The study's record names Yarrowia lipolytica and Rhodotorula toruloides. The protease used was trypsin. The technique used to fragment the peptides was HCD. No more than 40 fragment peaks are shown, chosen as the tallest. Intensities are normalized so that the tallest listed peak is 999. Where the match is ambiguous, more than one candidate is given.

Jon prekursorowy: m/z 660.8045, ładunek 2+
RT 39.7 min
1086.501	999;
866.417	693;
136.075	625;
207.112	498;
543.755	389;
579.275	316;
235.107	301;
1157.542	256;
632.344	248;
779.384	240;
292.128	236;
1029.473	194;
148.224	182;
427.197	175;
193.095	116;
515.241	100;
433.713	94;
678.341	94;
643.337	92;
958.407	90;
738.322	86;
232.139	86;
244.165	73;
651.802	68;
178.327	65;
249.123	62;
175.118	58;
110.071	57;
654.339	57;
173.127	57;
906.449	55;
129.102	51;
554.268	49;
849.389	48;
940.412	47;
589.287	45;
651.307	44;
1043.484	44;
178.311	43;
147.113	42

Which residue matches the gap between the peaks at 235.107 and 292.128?
The gap amounts to 57.021; the matching residue is glycine (G) at residue mass 57.021.

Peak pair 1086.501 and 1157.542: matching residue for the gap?
Peak-to-peak difference 71.041; matches alanine (A), residue mass 71.037.

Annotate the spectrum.
147.113,y1
678.341,y4
779.384,y5
866.417,y6
433.713,y6^2
1029.473,y7
515.241,y7^2
1086.501,y8
543.755,y8^2
1157.542,y9
579.275,y9^2
235.107,b2
292.128,b3
129.102,y1-18
849.389,y6-17
207.112,a2
651.802,precursor-18^2
136.075,imm. Y

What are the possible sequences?
YAGYSTC[Nethylmaleimide]FRK
Assignment confidence: near certain
Runners-up: nothing close

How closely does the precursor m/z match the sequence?
m/z (calc) = 660.8057; error = -1.8 ppm.

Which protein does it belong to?
serine--tRNA ligase (RHTO0S_05e07316g, A0A061B197, Rhodotorula toruloides), residues 288 to 297; number of other genes with the same peptide: 2.

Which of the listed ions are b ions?
b2 and b3.

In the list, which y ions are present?
y1, y4, y5, y6, y7, y8 and y9.